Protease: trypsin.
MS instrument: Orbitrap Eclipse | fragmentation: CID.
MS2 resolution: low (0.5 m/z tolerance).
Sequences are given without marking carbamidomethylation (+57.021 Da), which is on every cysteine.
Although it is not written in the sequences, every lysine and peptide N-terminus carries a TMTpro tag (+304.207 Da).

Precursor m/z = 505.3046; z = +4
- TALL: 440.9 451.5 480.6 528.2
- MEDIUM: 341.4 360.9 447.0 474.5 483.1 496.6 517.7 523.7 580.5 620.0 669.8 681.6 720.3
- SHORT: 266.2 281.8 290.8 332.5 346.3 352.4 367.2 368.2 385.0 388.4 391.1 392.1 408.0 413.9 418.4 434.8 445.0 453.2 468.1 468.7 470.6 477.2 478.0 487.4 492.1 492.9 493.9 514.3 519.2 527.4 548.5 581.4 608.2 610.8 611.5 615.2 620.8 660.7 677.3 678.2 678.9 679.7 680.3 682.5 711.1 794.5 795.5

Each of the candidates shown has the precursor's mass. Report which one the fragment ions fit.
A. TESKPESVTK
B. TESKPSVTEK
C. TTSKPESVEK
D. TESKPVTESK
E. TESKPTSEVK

Final answer: B, TESKPSVTEK. The counts of b and y ions that match are 3 for A, 11 for B, 7 for C, 4 for D and 4 for E.

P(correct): 95%
Peaks accounted for: [(451.5, "y1"), (580.5, "y2"), (681.6, "y3"), (341.4, "y3^2"), (483.1, "y6^2"), (528.2, "b4^2"), (620.0, "b6^2"), (669.8, "b7^2"), (720.3, "b8^2"), (581.4, "y2 isotope"), (682.5, "y3 isotope")]